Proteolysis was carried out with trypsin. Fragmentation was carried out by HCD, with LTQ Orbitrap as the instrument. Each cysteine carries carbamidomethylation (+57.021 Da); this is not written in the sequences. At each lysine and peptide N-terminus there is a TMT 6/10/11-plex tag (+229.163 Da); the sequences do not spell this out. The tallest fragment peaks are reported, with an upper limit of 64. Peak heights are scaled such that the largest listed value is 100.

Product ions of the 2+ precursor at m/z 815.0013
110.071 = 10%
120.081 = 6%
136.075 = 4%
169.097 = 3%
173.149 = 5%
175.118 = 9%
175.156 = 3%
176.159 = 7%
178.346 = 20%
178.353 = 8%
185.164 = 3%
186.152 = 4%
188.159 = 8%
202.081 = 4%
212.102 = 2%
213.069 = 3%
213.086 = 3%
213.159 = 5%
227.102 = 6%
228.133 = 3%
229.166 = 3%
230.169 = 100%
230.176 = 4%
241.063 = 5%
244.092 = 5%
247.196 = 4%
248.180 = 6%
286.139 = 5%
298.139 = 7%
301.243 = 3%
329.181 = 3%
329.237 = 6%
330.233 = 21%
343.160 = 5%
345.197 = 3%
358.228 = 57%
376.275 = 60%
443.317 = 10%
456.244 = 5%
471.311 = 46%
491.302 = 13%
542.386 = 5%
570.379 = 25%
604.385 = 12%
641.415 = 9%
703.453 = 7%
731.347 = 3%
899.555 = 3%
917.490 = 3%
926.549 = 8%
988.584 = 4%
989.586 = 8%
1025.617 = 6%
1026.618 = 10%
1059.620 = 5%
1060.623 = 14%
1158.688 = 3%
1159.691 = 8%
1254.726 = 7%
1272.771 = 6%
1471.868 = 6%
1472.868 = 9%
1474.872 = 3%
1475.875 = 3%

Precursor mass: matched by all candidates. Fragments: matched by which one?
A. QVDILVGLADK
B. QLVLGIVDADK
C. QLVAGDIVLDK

C, i.e. QLVAGDIVLDK. The b and y ions that match come to 3 for A, 7 for B and 13 for C.

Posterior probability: 0.99
Matched peaks:
  376.275 y1 +K
  491.302 y2 +D
  604.385 y3 +L
  703.453 y4 +V
  988.584 y7 +GDI
  1059.620 y8 +A
  1158.688 y9 +V
  358.228 b1 +Q
  471.311 b2 +L
  570.379 b3 +V
  641.415 b4 +A
  926.549 b7 +GDI
  1025.617 b8 +V
  330.233 a1
  443.317 a2
  542.386 a3
  185.164 internal-LV-CO
  213.159 internal-LV
  228.133 internal-VAG
  244.092 internal-AGD
  286.139 internal-GDI
  343.160 internal-VAGD
  230.169 cleaved tag